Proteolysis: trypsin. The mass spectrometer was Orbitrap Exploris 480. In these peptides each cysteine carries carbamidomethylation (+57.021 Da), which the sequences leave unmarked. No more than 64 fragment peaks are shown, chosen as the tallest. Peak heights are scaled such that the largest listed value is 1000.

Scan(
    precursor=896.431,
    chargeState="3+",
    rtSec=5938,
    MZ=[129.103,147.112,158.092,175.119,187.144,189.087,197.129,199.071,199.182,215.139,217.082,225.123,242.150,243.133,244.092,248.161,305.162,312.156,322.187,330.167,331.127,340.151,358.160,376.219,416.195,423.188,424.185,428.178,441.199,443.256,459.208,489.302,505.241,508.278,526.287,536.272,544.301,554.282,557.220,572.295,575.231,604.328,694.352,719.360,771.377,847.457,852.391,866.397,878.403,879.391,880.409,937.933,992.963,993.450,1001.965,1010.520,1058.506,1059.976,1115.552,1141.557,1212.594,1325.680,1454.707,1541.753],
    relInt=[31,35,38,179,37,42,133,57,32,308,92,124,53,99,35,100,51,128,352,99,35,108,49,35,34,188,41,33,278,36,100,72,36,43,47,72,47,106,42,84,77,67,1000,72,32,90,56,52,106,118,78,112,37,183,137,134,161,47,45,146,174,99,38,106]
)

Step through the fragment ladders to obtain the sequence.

Given a precursor m/z of 896.431 and a charge of 3+, the neutral mass equals 2686.271 Da.

For the y series, read from the C-terminus and start from water plus a proton (19.018):
y1 147.112: +128.094 = K
y2 248.161: +101.049 = T
y3 376.219: +128.058 = Q
y4 489.302: +113.083 = L/I
y5 604.328: +115.026 = D
y6 719.360: +115.032 = D
y7 847.457: +128.097 = K
y8 1010.520: +163.063 = Y
y9 1141.557: +131.037 = M
y10 1212.594: +71.037 = A
y11 1325.680: +113.086 = L/I
y12 1454.707: +129.027 = E
y13 1541.753: +87.046 = S
Beyond the last y ion, up to the whole peptide (MH+): 1145.53 = a gap that this step does not resolve

b ladder as read from the N-terminus, with a proton (1.007) as the base:
b2 243.133: +242.126 = a gap that could be E + L/I, or K + N
b3 358.160: +115.027 = D
b4 459.208: +101.048 = T
b5 572.295: +113.087 = L/I

b 572.295 plus y 1541.753 differs from the neutral mass plus two protons by 574.24 = a gap that this step does not resolve

That gives {242.126}DTL{574.24}SELAMYKDDLQTK; these steps do not settle the rest. L = Leu or Ile.

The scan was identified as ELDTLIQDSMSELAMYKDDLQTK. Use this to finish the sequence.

EL accounts for the 242.126 gap (calc. 242.127).
IQDSM accounts for the 574.24 gap (calc. 574.242).
The whole peptide comes to 2686.272 Da, against 2686.271 measured.

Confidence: 99%
Marked peaks:
  147.112 y1
  248.161 y2
  376.219 y3
  489.302 y4
  604.328 y5
  719.360 y6
  847.457 y7
  1010.520 y8
  1141.557 y9
  1212.594 y10
  1325.680 y11
  1454.707 y12
  1541.753 y13
  771.377 y13^2
  880.409 y15^2
  937.933 y16^2
  1001.965 y17^2
  1058.506 y18^2
  243.133 b2
  358.160 b3
  459.208 b4
  572.295 b5
  129.103 y1-18
  992.963 y17-18^2
  993.450 y17-17^2
  225.123 b2-18
  340.151 b3-18
  441.199 b4-18
  554.282 b5-18
  215.139 a2
  330.167 a3
  544.301 a5
  189.087 DT-28 internal
  199.071 DT-18 internal
  217.082 DT internal
  242.150 IQ internal
  244.092 QD internal
  331.127 QDS internal